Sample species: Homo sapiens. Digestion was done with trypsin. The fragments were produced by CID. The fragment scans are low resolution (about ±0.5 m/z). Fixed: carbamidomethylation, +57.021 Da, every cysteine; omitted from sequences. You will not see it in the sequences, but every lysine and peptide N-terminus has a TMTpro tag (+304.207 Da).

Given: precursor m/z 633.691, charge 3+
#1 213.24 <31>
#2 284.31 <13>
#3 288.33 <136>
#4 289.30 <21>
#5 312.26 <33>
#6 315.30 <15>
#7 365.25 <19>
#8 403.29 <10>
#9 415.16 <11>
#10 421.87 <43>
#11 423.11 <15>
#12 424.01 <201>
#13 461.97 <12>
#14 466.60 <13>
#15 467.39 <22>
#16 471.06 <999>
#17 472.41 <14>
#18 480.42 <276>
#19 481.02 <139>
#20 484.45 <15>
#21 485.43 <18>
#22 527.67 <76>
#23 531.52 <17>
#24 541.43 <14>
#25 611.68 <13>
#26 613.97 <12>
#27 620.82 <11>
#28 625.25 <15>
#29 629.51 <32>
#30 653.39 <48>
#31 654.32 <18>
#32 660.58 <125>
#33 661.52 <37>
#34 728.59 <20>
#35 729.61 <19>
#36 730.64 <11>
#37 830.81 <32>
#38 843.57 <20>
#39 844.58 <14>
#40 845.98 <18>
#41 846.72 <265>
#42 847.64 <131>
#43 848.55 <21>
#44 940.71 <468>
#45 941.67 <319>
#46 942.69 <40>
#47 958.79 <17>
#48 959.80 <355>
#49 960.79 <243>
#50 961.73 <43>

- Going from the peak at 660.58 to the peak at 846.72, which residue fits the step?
  It works out to 186.14, which fits tryptophan (W) (residue mass 186.08).

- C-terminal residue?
  R, arginine.

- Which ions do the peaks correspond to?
  288.33  y(2)
424.01  b(4)^2+
471.06  y(8)^2+
480.42  b(5)^2+
527.67  y(9)^2+
629.51  y(5)
660.58  b(3)
661.52  b(3) isotope
728.59  y(6)
843.57  y(7)
846.72  b(4)
847.64  b(4) isotope
940.71  y(8)
941.67  y(8) isotope
959.80  b(5)
960.79  b(5) isotope

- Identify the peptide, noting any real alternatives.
  LLEWLPDVPEDIR - confident